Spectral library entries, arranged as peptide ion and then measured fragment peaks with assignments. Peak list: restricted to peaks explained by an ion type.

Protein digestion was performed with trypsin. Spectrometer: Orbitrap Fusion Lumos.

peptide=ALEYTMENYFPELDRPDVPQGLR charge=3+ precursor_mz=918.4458
[101.070,6%] "immonium Q",
[136.075,11%] "immonium Y",
[157.133,60%] "a2+",
[175.119,18%] "y1+",
[185.128,42%] "b2+",
[243.134,7%] "internal LE",
[244.092,12%] "internal EN",
[247.107,7%] "internal YT-H2O",
[265.116,13%] "internal YT",
[314.171,23%] "b3+",
[570.334,25%] "y5+",
[669.403,100%] "y6+",
[881.483,25%] "y8+",
[1037.584,54%] "y9+",
[1088.536,12%] "y18++",
[1265.695,20%] "y11+",
[1474.774,15%] "y13-NH3+",
[1491.788,96%] "y13+",
[1638.863,60%] "y14+",
[1801.923,60%] "y15+",
[1915.964,85%] "y16+",
[2045.003,98%] "y17+",
[2277.107,54%] "y19+",
[2551.198,12%] "y21-H2O+"
Confidence: 99%

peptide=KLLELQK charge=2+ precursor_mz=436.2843
[101.071,7%] "immonium Q",
[101.107,5%] "a1+",
[129.102,100%] "y1-H2O+",
[130.086,26%] "y1-NH3+",
[147.113,30%] "y1+",
[225.159,6%] "b2-NH3+",
[257.161,12%] "y2-H2O+",
[258.144,17%] "y2-NH3+",
[275.170,15%] "y2+",
[356.217,21%] "internal LLE",
[388.254,19%] "y3+",
[467.285,10%] "b4-NH3+",
[469.303,6%] "internal LLEL",
[517.297,13%] "y4+",
[569.400,5%] "a5+",
[597.394,10%] "b5+",
[630.380,44%] "y5+",
[743.463,45%] "y6+"
Confidence: 98%

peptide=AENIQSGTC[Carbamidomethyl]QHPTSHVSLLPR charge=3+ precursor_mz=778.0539
[110.071,5%] "immonium H",
[173.092,14%] "a2+",
[200.139,17%] "internal NI-CO",
[201.087,23%] "b2+",
[228.134,6%] "internal NI",
[244.093,4%] "internal EN",
[255.145,5%] "y2-NH3+",
[272.171,9%] "y2+",
[315.129,36%] "b3+",
[385.256,6%] "y3+",
[386.202,5%] "internal IQSG",
[400.215,9%] "a4+",
[428.216,4%] "b4+",
[585.371,13%] "y5+",
[684.442,7%] "y6+",
[821.501,4%] "y7+",
[845.432,9%] "y15++",
[943.972,7%] "y17-H2O++",
[1009.567,8%] "y9+",
[1106.629,100%] "y10+",
[1243.695,10%] "y11+",
[1759.864,5%] "y16-NH3+",
[1776.878,47%] "y16+",
[1887.912,59%] "y17-NH3+",
[1904.926,16%] "y17+"
Confidence: 99%

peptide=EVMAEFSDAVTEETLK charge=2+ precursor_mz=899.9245
[102.054,10%] "a1+",
[104.053,41%] "immonium M",
[120.081,15%] "immonium F",
[147.113,15%] "y1+",
[175.090,22%] "internal MA-CO",
[201.088,28%] "internal AE",
[201.123,100%] "a2+",
[203.084,27%] "internal MA",
[211.107,19%] "b2-H2O+",
[229.118,82%] "b2+",
[332.127,46%] "internal MAE",
[342.148,68%] "b3-H2O+",
[360.157,32%] "b3+",
[361.243,23%] "y3+",
[413.186,19%] "b4-H2O+",
[431.195,16%] "b4+",
[472.277,10%] "y4-H2O+",
[490.287,31%] "y4+",
[542.235,14%] "b5-H2O+",
[619.333,29%] "y5+",
[720.376,75%] "y6+",
[819.441,12%] "y7+",
[890.470,16%] "y8+",
[1005.510,36%] "y9+",
[1092.541,84%] "y10+",
[1239.616,17%] "y11+",
[1368.655,27%] "y12+"
Confidence: 99%